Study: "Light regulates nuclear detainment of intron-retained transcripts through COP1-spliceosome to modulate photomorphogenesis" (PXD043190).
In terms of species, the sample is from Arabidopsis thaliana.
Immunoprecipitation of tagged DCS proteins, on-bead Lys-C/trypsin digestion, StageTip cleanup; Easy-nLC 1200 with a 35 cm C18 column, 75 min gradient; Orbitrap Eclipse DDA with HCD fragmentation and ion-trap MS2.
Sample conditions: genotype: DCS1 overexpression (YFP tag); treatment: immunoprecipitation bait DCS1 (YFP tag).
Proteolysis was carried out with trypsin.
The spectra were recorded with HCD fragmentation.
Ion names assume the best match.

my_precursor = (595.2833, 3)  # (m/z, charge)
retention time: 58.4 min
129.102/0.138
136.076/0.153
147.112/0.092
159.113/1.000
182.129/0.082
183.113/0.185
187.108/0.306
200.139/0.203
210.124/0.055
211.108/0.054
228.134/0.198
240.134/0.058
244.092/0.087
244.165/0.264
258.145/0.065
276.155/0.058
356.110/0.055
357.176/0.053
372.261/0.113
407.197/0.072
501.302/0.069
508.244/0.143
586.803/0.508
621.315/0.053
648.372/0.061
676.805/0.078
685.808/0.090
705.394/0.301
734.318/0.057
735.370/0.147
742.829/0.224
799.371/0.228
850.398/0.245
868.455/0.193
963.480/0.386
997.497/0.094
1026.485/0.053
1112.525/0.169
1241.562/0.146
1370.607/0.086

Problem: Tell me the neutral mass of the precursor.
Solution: Evaluating 3 × (m/z − 1.00728) gives 1782.828 Da.

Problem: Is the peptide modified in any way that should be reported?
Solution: No, none.

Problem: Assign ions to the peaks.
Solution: 147.112: y1; 244.165: y2; 372.261: y3; 501.302: y4; 648.372: y5; 705.394: y6; 868.455: y7; 997.497: y8; 1112.525: y9; 1241.562: y10; 1370.607: y11; 685.808: y11++; 742.829: y12++; 799.371: y13++; 187.108: b2; 129.102: y1-H2O; 676.805: y11-H2O++; 734.318: y12-NH3++; 159.113: a2; 240.134: int. EK-H2O; 244.092: int. NE; 258.145: int. EK; 357.176: int. LNE; 136.076: immonium Y

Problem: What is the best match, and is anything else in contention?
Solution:
- SVLNEEDEYGFEKPK	very strong
Further peaks fit a co-eluting peptide: QVLDNLTMEK (2+, m/z 595.81): 228.134: b2; 276.155: y2; 407.197: y3; 508.244: y4; 735.370: y6; 850.398: y7; 963.480: y8